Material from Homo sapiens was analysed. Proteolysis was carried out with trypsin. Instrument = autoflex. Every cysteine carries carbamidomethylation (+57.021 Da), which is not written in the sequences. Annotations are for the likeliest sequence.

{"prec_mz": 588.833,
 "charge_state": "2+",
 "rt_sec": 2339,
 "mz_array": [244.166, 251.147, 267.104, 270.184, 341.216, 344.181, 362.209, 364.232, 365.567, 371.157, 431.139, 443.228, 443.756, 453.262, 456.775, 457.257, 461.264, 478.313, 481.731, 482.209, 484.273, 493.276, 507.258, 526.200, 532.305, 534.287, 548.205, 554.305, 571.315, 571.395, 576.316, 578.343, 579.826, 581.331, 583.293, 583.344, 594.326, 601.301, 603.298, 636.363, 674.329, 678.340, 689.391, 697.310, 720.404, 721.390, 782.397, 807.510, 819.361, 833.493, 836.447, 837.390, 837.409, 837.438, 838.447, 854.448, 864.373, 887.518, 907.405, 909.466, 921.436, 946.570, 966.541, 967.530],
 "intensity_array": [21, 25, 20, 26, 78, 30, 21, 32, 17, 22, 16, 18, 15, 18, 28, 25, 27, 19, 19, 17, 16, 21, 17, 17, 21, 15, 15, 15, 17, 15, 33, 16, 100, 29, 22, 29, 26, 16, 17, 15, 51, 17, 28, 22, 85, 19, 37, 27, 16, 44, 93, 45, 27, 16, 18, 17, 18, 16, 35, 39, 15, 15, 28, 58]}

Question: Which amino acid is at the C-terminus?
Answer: Lysine [K].

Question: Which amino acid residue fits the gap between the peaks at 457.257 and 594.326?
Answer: A residue mass of 137.059, that of histidine (H), matches the observed gap of 137.069.

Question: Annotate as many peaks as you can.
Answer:
| m/z | ion |
|---|---|
| 244.166 | y2 |
| 341.216 | y3 |
| 583.344 | y5 |
| 720.404 | y6 |
| 833.493 | y7 |
| 946.570 | y8 |
| 344.181 | b3 |
| 457.257 | b4 |
| 594.326 | b5 |
| 836.447 | b7 |
| 576.316 | b5-H2O |
| 689.391 | b6-H2O |
| 579.826 | precursor-H2O(2+) |
| 364.232 | LLH internal |
| 493.276 | LHLE internal |

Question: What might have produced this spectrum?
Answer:
  ETLLHLEPPK (almost certain, 99%)